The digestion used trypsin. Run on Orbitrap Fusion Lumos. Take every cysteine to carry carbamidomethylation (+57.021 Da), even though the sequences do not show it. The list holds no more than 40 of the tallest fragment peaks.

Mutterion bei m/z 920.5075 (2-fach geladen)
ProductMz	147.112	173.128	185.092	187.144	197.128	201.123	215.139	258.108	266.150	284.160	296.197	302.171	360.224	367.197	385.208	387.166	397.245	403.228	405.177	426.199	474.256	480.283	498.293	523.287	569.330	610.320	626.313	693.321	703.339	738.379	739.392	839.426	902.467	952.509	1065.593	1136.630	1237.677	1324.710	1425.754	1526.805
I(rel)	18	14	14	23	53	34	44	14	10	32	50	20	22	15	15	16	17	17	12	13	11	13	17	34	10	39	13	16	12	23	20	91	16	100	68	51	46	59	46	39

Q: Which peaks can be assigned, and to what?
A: 147.112: y1; 360.224: y3; 523.287: y4; 610.320: y5; 738.379: y6; 839.426: y7; 952.509: y8; 1065.593: y9; 1136.630: y10; 1237.677: y11; 1324.710: y12; 1425.754: y13; 1526.805: y14; 215.139: b2; 197.128: b2-18; 296.197: b3-18; 397.245: b4-18; 498.293: b5-18; 187.144: a2; 173.128: int. TV-28; 201.123: int. TV; 284.160: int. TVT-18; 302.171: int. TVT

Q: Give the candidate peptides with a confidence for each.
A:
* ITVTTSTAIITQSYNVK | firm

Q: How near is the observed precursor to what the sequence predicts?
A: Error in ppm: +0.8 (calculated m/z 920.5067).

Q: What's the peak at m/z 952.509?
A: The peak at m/z 952.509 is assigned to y8, which represents the last 8 residues (ITQSYNVK), charge 1+.

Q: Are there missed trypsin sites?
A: No site was missed.